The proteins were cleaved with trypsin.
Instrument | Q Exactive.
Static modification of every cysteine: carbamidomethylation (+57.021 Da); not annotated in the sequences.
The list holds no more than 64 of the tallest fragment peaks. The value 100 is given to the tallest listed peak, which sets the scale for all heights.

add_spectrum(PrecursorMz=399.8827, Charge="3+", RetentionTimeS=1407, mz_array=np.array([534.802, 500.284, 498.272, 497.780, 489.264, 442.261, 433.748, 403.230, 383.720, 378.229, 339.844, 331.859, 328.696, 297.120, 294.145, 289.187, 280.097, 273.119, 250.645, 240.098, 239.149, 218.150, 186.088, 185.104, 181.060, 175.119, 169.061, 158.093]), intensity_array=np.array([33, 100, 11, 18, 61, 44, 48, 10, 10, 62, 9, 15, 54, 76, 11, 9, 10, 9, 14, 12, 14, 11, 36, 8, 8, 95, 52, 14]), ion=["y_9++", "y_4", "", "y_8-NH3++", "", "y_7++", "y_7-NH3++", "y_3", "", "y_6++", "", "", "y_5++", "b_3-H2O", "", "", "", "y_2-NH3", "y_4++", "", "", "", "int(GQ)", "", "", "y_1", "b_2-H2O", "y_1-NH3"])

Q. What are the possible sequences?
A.
* EGQQVRPIDR (very high, 99%)

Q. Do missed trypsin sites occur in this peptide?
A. Missed cleavages: none.

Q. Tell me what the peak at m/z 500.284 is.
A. Identity of m/z 500.284: y_4 - the last 4 residues (PIDR), charge 1+.

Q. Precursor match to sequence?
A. The calculated m/z equals 399.8827; accordingly, the error equals +0.1 ppm.

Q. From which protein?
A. Probable Resistance-Nodulation-Cell Division (RND) efflux membrane fusion protein (PA3677, Q9HXW3), residues 347 to 356.